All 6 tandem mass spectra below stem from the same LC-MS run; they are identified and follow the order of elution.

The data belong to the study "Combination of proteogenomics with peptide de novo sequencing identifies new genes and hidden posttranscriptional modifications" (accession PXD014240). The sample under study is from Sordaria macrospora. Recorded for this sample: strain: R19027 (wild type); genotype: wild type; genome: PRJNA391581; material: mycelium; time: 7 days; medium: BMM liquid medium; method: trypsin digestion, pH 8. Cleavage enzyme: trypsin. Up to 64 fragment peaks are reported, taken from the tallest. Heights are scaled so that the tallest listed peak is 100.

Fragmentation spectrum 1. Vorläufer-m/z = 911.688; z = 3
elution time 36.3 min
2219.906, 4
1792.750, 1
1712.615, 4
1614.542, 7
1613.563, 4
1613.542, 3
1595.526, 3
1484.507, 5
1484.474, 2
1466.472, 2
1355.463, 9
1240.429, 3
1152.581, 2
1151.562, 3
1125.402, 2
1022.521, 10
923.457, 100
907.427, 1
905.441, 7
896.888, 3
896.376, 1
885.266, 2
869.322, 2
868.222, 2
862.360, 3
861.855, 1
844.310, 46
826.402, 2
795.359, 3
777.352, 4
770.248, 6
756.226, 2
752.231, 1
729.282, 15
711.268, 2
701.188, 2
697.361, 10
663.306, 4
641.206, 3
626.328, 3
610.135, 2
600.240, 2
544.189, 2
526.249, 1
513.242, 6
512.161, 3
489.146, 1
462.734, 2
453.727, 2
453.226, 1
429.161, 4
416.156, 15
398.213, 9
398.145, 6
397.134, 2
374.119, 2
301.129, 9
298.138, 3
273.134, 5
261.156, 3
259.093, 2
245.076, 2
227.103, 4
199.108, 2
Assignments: 261.156 [y2], 398.213 [y3], 513.242 [y4], 626.328 [y5], 697.361 [y6], 826.402 [y7], 923.457 [y8], 1022.521 [y9], 1151.562 [y10], 301.129 [b2], 416.156 [b3], 600.240 [b5], 729.282 [b6], 844.310 [b7], 905.441 [y8-H2O], 453.226 [y8-H2O++], 896.376 [y16-H3PO4++], 2219.906 [y20-H3PO4], 398.145 [b3-H2O], 711.268 [b6-H2O], 1125.402 [b10-H3PO4], 1240.429 [b11-H3PO4], 1355.463 [b12-H3PO4], 1484.507 [b13-H3PO4], 1613.542 [b14-H3PO4], 1712.615 [b15-H3PO4], 273.134 [a2], 199.108 [int(PE-CO)], 227.103 [int(PE)], 245.076 [int(ED)], 259.093 [int(EE)], 298.138 [int(PEA)], 374.119 [int(DEE)], 429.161 [int(DPSE)], 489.146 [int(DDEE)], 526.249 [int(PEAID)], 610.135 [int(PS[+79.9663]DDD)], 663.306 [int(PEAIDH)]
Peptide: HYDPSEDPS[+79.9663]DDDEEVPEAIDHNK - fairly confident, 95%
Modified residues: phosphorylation on S9
Cleavages seen: 14 of 22
Protein match: Glc8 protein (SMACR_07952, A0A8S8ZSQ0)
Organism: Sordaria macrospora

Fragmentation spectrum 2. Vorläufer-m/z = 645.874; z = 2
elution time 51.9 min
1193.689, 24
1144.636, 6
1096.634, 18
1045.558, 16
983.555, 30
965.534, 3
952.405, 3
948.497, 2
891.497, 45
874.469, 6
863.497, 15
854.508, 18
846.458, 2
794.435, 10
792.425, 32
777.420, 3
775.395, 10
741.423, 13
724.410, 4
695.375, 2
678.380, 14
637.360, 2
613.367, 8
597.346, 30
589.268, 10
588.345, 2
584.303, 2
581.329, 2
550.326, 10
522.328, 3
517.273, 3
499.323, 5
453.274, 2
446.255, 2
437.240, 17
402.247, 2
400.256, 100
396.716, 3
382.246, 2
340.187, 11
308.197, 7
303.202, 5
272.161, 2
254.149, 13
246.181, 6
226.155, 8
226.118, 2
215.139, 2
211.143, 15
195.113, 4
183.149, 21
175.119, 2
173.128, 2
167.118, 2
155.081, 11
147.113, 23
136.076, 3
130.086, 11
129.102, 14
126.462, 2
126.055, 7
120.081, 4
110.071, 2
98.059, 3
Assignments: 147.113 [y1], 246.181 [y2], 303.202 [y3], 400.256 [y4], 499.323 [y5], 613.367 [y6], 741.423 [y7], 854.508 [y8], 983.555 [y9], 1096.634 [y10], 1193.689 [y11], 597.346 [y11++], 195.113 [b2], 308.197 [b3], 437.240 [b4], 550.326 [b5], 678.380 [b6], 792.425 [b7], 891.497 [b8], 1045.558 [b10], 1144.636 [b11], 129.102 [y1-H2O], 130.086 [y1-NH3], 382.246 [y4-H2O], 965.534 [y9-H2O], 588.345 [y11-H2O++], 775.395 [b7-NH3], 874.469 [b8-NH3], 167.118 [a2], 522.328 [a5], 863.497 [a8], 637.360 [parent-NH3++], 155.081 [int(PG)], 183.149 [int(PL-CO)], 211.143 [int(PL)], 254.149 [int(VPG)], 340.187 [int(PLE)], 453.274 [int(PLEL)], 581.329 [int(PLELQ)], 695.375 [int(PLELQN)]
Peptide: PPLELQNVPGVK - confident, 99%
Modified residues: none
Cleavages seen: 11 of 11
Protein match: Arp2/3 complex 34 kDa subunit (SMACR_00432, A0A8S8ZUI1)
Organism: Sordaria macrospora
Cleavage: one end was not made by the enzyme

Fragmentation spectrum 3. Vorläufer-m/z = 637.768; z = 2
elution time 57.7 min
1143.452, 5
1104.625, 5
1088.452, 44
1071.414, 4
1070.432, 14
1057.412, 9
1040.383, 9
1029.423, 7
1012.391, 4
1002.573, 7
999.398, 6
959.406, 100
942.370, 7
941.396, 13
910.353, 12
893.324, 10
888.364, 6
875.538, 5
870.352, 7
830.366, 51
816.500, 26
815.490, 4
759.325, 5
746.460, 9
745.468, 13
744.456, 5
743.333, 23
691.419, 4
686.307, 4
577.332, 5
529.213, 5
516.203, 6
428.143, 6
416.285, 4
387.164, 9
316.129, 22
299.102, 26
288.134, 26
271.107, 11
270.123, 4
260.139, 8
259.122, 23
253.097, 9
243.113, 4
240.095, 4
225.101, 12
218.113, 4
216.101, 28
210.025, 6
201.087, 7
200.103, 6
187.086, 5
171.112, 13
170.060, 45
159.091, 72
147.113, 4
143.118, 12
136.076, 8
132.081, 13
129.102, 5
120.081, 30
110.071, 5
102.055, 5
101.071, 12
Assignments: 218.113 [y2], 516.203 [y4], 686.307 [y6], 743.333 [y7], 830.366 [y8], 959.406 [y9], 1088.452 [y10], 316.129 [b2], 759.325 [b7], 910.353 [b8], 1057.412 [b9], 200.103 [y2-H2O], 201.087 [y2-NH3], 941.396 [y9-H2O], 942.370 [y9-NH3], 1070.432 [y10-H2O], 1071.414 [y10-NH3], 288.134 [a2], 1029.423 [a9], 143.118 [int(AV-CO)], 171.112 [int(AV)], 271.107 [int(E[+21.9819]F-CO)], 299.102 [int(E[+21.9819]F)], 101.071 [imm. Q], 102.055 [imm. E], 120.081 [imm. F], 159.091 [imm. W]
Peptide: WEESGAVEFQA with a sodium ion in place of a proton (+21.982 Da) (unlocalised) - fairly confident, 90%
Protein match: ATP citrate synthase (acl2, A0A8S8ZNP2)
Organism: Sordaria macrospora

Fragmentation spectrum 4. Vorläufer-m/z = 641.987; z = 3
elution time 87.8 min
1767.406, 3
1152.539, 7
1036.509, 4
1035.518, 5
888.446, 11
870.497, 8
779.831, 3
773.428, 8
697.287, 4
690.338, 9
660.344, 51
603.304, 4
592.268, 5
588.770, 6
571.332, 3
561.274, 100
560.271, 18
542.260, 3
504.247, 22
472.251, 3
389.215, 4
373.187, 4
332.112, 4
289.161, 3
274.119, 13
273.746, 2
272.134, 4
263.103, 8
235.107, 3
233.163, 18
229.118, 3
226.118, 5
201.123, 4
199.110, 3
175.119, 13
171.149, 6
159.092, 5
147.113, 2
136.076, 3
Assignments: 175.119 [y1], 289.161 [y2], 504.247 [y4], 561.274 [y5], 660.344 [y6], 773.428 [y7], 888.446 [y8], 1035.518 [y9], 592.268 [b5], 1036.509 [b9], 272.134 [y2-NH3], 233.163 [a2], 199.110 [int(TP)], 201.123 [int(SL)], 229.118 [int(ID)], 235.107 [int(FD-CO)], 263.103 [int(FD)], 560.271 [int(PSLFD)]
Peptide: FIDDTPSLFDLVGSQNR - confident, 98%
Modified residues: none
Cleavages seen: 9 of 16
Protein match: Pyruvate carboxylase (SMACR_05967, A0A8S8ZUM7)
Organism: Sordaria macrospora
Cleavage: one end was not made by the enzyme

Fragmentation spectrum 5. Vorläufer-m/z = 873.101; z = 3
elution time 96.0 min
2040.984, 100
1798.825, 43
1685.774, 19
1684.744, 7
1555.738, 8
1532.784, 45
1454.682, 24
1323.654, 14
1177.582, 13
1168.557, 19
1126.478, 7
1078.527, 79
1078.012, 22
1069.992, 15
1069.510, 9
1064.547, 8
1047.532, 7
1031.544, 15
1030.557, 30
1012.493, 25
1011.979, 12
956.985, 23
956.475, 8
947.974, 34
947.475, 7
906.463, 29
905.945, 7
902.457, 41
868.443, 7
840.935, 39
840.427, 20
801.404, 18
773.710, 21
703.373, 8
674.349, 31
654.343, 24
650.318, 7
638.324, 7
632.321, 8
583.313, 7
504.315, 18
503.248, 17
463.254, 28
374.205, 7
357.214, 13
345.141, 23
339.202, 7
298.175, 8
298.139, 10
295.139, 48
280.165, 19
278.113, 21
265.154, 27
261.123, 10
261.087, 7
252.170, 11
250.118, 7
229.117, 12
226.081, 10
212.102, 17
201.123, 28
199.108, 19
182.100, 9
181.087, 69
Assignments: 265.154 [y2], 463.254 [y4], 229.117 [b2], 357.214 [b3], 583.313 [b5], 654.343 [b6], 801.404 [b7], 902.457 [b8], 1030.557 [b9], 1532.784 [b13], 840.427 [b14++], 905.945 [b15++], 956.475 [b16++], 2040.984 [b17], 1078.012 [b18++], 339.202 [b3-H2O], 947.475 [b16-H2O++], 947.974 [b16-NH3++], 1011.979 [b17-H2O++], 1012.493 [b17-NH3++], 1069.510 [b18-NH3++], 1168.557 [b20-NH3++], 201.123 [a2], 199.108 [int(PT)], 212.102 [int(NP)], 261.123 [int(PY)], 280.165 [int(PTV-H2O)], 298.139 [int(PEA)], 298.175 [int(PTV)], 345.141 [int(TEN)], 374.205 [int(PYL)], 503.248 [int(PYLE)], 650.318 [int(PYLEF)], 674.349 [int(PEAFTK)], 840.935 [b14++ 13C]
Peptide: DLKPEAFTKPYLEFMTENPTVF - confident, 99%
Modified residues: none
Cleavages seen: 14 of 21
Protein match: Vacuolar aminopeptidase 1 (SMACR_04402, A0A8S8ZKZ4)
Organism: Sordaria macrospora
Cleavage: one end was not made by the enzyme

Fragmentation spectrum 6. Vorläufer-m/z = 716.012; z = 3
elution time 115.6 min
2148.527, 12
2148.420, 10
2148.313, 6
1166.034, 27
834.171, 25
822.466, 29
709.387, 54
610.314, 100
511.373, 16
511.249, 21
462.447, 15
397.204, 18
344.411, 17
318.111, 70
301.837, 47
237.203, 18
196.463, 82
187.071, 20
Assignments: 397.204 [y3], 511.249 [y4], 610.314 [y5], 709.387 [y6], 822.466 [y7], 187.071 [b2], 318.111 [b3]
Peptide: DAMLWGDEIEYLVVNYSK isolated at M+1 - fairly confident, 90%
Modified residues: none
Cleavages seen: 7 of 17
Protein match: Glutamate--cysteine ligase (SMACR_03225, A0A8S8ZUE6)
Organism: Sordaria macrospora